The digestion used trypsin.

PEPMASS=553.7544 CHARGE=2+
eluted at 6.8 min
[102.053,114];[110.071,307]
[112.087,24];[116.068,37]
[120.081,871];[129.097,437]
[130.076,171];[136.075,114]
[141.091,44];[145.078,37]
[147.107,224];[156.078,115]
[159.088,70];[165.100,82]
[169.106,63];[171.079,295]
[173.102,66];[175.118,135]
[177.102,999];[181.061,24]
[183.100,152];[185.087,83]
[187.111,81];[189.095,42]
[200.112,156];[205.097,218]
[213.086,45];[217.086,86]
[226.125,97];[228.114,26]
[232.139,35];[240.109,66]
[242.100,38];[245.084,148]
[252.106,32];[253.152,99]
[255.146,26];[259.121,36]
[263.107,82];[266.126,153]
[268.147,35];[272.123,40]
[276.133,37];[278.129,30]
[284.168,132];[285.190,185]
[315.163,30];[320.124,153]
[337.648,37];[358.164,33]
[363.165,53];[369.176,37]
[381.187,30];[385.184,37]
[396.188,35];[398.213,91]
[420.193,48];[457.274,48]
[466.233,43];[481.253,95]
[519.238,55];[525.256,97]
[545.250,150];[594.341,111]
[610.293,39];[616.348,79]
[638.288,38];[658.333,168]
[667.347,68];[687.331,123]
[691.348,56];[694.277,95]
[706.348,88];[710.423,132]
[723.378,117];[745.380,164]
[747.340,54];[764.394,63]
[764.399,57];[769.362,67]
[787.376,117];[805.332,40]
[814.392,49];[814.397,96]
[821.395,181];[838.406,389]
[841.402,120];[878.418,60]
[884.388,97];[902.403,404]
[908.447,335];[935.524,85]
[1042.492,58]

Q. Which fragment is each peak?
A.
y2	284.17
y3	398.21
y4	545.25
y5	658.33
y6	787.38
y7	902.40
b2	205.10
b3	320.12
y3-NH3	381.19
y4-CH4SO	481.25
y6-CH4SO	723.38
y6-H2O	769.36
y6-H2O++	385.18
y7-CH4SO	838.41
y7-H2O	884.39
a2	177.10
internal DEL	358.16
imm. H	110.07
imm. F	120.08

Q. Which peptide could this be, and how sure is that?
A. GFDELM(ox)NHK (90%)

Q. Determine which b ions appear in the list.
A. b2 and b3.